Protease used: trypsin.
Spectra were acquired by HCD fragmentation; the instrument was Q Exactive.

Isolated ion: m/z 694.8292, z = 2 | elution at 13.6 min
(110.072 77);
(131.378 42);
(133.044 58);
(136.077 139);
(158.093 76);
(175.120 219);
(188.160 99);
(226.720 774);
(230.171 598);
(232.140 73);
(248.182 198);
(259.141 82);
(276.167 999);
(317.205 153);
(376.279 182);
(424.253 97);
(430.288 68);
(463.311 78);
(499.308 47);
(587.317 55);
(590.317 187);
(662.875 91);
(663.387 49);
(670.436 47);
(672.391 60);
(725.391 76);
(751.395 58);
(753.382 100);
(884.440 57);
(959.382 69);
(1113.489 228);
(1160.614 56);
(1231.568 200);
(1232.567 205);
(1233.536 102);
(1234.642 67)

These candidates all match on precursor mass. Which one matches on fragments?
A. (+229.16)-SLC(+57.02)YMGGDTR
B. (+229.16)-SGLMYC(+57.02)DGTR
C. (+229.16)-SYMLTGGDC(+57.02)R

The answer is (+229.16)-SLC(+57.02)YMGGDTR, option A.

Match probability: 0.90
Peak identities: 133.04 (immonium C(cam)); 136.08 (immonium Y); 158.09 (y1-NH3); 175.12 (y1); 230.17 (whole tag); 259.14 (y2-NH3); 276.17 (y2); 317.21 (b1); 430.29 (b2); 590.32 (b3); 725.39 (a4); 753.38 (b4); 884.44 (b5); 959.38 (y8); 1113.49 (b8)